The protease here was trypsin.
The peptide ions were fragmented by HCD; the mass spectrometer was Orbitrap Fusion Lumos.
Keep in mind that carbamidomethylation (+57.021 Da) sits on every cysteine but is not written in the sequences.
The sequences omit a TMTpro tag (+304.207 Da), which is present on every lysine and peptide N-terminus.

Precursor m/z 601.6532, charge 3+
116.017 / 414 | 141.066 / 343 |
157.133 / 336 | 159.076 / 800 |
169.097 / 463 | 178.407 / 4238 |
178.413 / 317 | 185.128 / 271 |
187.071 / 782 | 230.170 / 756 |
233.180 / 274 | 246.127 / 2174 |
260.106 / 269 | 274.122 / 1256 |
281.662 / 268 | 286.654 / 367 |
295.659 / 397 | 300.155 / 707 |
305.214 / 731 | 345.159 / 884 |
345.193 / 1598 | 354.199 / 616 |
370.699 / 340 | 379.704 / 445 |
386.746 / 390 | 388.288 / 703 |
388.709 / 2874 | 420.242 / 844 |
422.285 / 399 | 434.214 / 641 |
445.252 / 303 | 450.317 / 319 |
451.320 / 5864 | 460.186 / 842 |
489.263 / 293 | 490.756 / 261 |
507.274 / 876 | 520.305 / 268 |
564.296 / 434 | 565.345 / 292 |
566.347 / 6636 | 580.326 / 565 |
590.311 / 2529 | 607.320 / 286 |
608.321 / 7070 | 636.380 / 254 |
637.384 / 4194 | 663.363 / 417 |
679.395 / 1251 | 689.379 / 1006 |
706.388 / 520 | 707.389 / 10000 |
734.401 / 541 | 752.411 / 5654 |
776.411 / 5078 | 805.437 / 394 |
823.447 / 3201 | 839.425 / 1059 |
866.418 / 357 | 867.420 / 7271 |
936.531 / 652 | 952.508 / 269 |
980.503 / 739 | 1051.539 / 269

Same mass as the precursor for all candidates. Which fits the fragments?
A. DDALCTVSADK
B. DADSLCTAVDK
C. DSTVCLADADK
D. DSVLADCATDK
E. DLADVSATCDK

The peptide is DSTVCLADADK (C).

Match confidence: confident
Marked peaks: int(LA-CO) = 157.133, int(AD-CO) = 159.076, int(LA) = 185.128, int(AD) = 187.071, int(CL-CO) = 246.127, int(VC) = 260.106, int(CL) = 274.122, int(LAD) = 300.155, cleaved tag = 305.214, int(CLA) = 345.159, b1 = 420.242, y1 = 451.320, int(CLAD) = 460.186, b2-H2O = 489.263, b2 = 507.274, y2 = 566.347, a3 = 580.326, b3-H2O = 590.311, b3 = 608.321, y3 = 637.384, a4 = 679.395, b4-H2O = 689.379, b4 = 707.389, y4-H2O = 734.401, y4 = 752.411, y5-H2O = 805.437, y5 = 823.447, a5 = 839.425, b5 = 867.420, y6 = 936.531, a6 = 952.508, b6 = 980.503, b7 = 1051.539